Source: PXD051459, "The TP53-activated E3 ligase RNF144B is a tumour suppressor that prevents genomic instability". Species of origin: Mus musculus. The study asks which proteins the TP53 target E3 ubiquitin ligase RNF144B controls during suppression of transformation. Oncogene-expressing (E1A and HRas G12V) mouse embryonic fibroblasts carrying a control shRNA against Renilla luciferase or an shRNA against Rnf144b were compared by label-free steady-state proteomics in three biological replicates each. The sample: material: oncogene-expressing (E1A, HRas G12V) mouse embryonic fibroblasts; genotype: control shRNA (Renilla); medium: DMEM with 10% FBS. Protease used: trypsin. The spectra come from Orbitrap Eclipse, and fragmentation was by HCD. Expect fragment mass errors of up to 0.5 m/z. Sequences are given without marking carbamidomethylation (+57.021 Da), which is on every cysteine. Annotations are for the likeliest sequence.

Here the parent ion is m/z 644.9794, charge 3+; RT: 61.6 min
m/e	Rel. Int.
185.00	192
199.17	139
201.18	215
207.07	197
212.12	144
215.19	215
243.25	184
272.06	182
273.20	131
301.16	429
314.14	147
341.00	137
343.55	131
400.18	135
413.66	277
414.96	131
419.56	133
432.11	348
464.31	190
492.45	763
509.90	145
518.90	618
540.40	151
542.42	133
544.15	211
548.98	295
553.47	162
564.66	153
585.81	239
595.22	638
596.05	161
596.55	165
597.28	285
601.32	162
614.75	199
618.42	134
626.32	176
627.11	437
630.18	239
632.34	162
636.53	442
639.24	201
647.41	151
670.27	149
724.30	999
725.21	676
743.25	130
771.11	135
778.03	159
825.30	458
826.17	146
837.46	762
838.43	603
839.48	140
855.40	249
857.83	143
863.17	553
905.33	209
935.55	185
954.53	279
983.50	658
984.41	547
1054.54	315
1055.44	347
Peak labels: 272.06 [y_2]; 432.11 [y_3]; 492.45 [b_9²⁺]; 548.98 [b_10²⁺]; 595.22 [y_4]; 596.05 [y_4 M+1]; 626.32 [b_6]; 639.24 [parent-H2O³⁺]; 670.27 [b_12²⁺]; 724.30 [y_5]; 837.46 [y_6]; 983.50 [b_9]
Shortlist: {"SGNRPNVEEILEYCPR": 0.99}
PTMs: only the fixed ones; Theoretical neutral mass: 1931.9160 Da; Error: +0.2 ppm; Explained intensity: 30%; Cleavages seen: 7 of 15; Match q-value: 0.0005; Source protein: Receptor-interacting serine/threonine-protein kinase 1 (Ripk1, Q60855); Protein positions: 244-259; Protein's organism: Mus musculus; Measured neutral mass: 1931.916 Da